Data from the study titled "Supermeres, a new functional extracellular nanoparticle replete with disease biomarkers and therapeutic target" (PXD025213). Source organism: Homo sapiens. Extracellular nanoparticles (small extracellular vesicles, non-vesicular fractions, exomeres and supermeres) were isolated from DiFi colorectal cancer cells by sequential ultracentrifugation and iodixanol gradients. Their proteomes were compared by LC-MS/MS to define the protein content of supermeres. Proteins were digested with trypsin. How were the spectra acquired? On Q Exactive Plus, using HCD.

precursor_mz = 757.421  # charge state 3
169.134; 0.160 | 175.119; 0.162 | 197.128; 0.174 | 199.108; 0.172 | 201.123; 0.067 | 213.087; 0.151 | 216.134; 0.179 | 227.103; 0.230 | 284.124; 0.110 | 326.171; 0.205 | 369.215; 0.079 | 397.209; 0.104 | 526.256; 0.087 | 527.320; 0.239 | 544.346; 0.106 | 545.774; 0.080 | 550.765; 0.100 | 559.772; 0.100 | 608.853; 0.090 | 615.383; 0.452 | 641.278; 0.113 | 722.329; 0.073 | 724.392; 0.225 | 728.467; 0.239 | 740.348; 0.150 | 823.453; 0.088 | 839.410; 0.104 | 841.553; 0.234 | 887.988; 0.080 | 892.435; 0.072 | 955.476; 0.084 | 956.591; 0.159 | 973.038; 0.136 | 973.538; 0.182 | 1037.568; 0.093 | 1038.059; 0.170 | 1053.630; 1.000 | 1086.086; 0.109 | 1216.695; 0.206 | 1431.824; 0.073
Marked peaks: 169.134 = a2; 175.119 = y1; 197.128 = b2; 199.108 = internal PE-CO; 213.087 = internal PD; 216.134 = internal SK; 227.103 = internal PE; 284.124 = internal PEG; 326.171 = b3; 397.209 = internal PEGL; 527.320 = y9^2; 544.346 = y4; 608.853 = y10^2; 615.383 = y5; 641.278 = internal PEGLED; 724.392 = y19^3; 728.467 = y6; 740.348 = b7; 839.410 = b8; 841.553 = y7; 887.988 = y15^2; 973.038 = y17^2; 973.538 = y17^2 13C; 1037.568 = y18^2; 1053.630 = y9; 1086.086 = y19^2; 1216.695 = y10; 1431.824 = y12
Best candidate: VPEGLEDVSKYPDLIAE(+14.02)LLR
Conf.: 85%
Other candidates: none close
Mods: methylation on E17 | Elemental formula: C103H168N24O33 | Calculated monoisotopic mass: 2269.2206 Da | Matched intensity: 83% | Backbone bonds with an ion: 13 of 19 | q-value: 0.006 | Taxon: Homo sapiens